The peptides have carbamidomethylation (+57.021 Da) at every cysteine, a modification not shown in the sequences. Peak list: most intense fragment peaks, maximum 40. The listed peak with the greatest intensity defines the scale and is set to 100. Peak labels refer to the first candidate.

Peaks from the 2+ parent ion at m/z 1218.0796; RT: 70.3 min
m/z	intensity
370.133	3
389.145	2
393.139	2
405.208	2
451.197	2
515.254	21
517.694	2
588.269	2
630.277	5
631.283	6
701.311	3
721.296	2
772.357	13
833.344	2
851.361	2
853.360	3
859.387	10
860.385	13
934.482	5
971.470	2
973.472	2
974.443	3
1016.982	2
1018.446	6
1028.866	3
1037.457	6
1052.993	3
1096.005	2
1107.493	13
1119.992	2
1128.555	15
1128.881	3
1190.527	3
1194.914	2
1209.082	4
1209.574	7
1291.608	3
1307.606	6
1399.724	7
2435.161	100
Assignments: y5 (515.254), y6 (630.277), y7 (701.311), y8 (772.357), y9 (859.387), y12 (1128.555), y15 (1399.724), b4 (405.208), b11 (1107.493), b13 (1307.606), b6-H2O (588.269), b8-NH3 (833.344), b10-H2O (1018.446), b12-H2O (1190.527), prec-H2O^2 (1209.082), prec-NH3^2 (1209.574), prec (2435.161)
Proposed peptide: SFVASNDESVATVGLVSAADPGGER, 0.90
Elemental formula: C102H163N29O40 | Calculated mass: 2434.1612 Da | Precursor error: -6.8 ppm | Share of listed intensity explained: 74% | Organism: Bos taurus | Precursor neutral mass: 2434.145 Da

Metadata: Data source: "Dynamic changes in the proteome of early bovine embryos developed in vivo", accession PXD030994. The specimen is from Bos taurus. Digestion of the proteins employed trypsin. The instrument used was timsTOF Pro.